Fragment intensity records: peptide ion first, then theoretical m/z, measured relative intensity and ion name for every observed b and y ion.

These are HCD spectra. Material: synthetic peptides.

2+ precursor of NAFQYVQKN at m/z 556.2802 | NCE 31
133.061 <23%>[y1] 186.087 <100%>[b2] 261.156 <84%>[y2] 333.156 <89%>[b3] 389.214 <40%>[y3] 461.214 <18%>[b4] 463.740 <15%>[y7 2+] 488.283 <35%>[y4]
624.278 <22%>[b5] 651.346 <84%>[y5] 723.346 <11%>[b6] 779.405 <52%>[y6] 851.405 <7%>[b7] 926.473 <84%>[y7] 997.510 <7%>[y8]

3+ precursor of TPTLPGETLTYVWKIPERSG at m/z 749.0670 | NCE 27
199.108 <9%>[b2] 300.155 <9%>[b3] 413.239 <14%>[b4] 486.767 <2%>[y8 2+] 545.268 <17%>[y5] 658.352 <10%>[y6] 775.422 <3%>[y13 2+] 786.447 <5%>[y7]
850.967 <1%>[b15 2+] 868.454 <5%>[y15 2+] 916.981 <100%>[y16 2+] 972.526 <8%>[y8] 973.523 <11%>[y17 2+] 1024.047 <7%>[y18 2+] 1071.595 <4%>[y9] 1234.658 <2%>[y10]
1335.706 <2%>[y11]

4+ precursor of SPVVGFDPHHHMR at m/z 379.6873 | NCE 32
175.119 <26%>[y1] 185.092 <22%>[b2] 222.113 <25%>[y3 2+] 239.784 <3%>[y5 3+] 272.134 <56%>[y6 3+] 284.160 <20%>[b3] 290.642 <41%>[y4 2+] 306.159 <31%>[y2]
359.172 <90%>[y5 2+] 383.229 <4%>[b4] 407.698 <96%>[y6 2+] 440.250 <9%>[b5] 443.218 <59%>[y3] 465.212 <8%>[y7 2+] 538.746 <4%>[y8 2+] 567.257 <35%>[y9 2+]
580.277 <100%>[y4] 587.319 <2%>[b6] 616.791 <7%>[y10 2+] 717.336 <14%>[y5] 814.389 <17%>[y6] 929.416 <3%>[y7]

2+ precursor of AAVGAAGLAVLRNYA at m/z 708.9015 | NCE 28
143.081 <11%>[b2] 242.150 <16%>[b3] 253.118 <8%>[y2] 299.171 <25%>[b4] 367.161 <4%>[y3] 370.208 <40%>[b5] 441.246 <35%>[b6] 498.267 <13%>[b7]
523.262 <33%>[y4] 525.825 <5%>[b12 2+] 582.846 <8%>[b13 2+] 588.330 <2%>[y12 2+] 611.351 <22%>[b8] 636.346 <40%>[y5] 637.864 <12%>[y13 2+] 664.378 <14%>[b14 2+]
673.383 <1%>[y14 2+] 682.388 <17%>[b9] 735.415 <44%>[y6] 781.457 <9%>[b10] 806.452 <80%>[y7] 894.541 <3%>[b11] 919.536 <23%>[y8] 976.557 <100%>[y9]
1047.595 <64%>[y10] 1050.642 <12%>[b12] 1118.632 <16%>[y11] 1164.685 <8%>[b13] 1175.653 <46%>[y12] 1274.722 <4%>[y13]

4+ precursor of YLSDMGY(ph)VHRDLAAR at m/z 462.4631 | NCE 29
175.119 <6%>[y1] 246.156 <2%>[y2] 277.155 <8%>[b2] 317.193 <2%>[y3] 351.206 <5%>[y6 2+] 394.192 <2%>[y9 3+] 413.199 <4%>[y10 3+] 419.736 <10%>[y7 2+]
430.277 <7%>[y4] 456.880 <10%>[y11 3+] 469.270 <9%>[y8 2+] 479.214 <1%>[b4] 495.222 <3%>[y12 3+] 524.233 <6%>[y13 3+] 545.304 <4%>[y5] 590.785 <13%>[y9 2+]
619.296 <100%>[y10 2+] 684.816 <57%>[y11 2+] 701.405 <2%>[y6] 742.329 <23%>[y12 2+] 785.845 <19%>[y13 2+]

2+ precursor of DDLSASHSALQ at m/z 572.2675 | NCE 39
147.076 <100%>[y1] 231.061 <45%>[b2] 260.160 <17%>[y2] 344.145 <8%>[b3] 418.230 <1%>[y4] 431.177 <4%>[b4] 502.214 <1%>[b5] 555.289 <9%>[y5]
589.246 <2%>[b6] 642.321 <5%>[y6] 713.358 <5%>[y7] 726.305 <5%>[b7] 800.390 <10%>[y8] 813.337 <12%>[b8] 884.374 <7%>[b9] 997.458 <2%>[b10]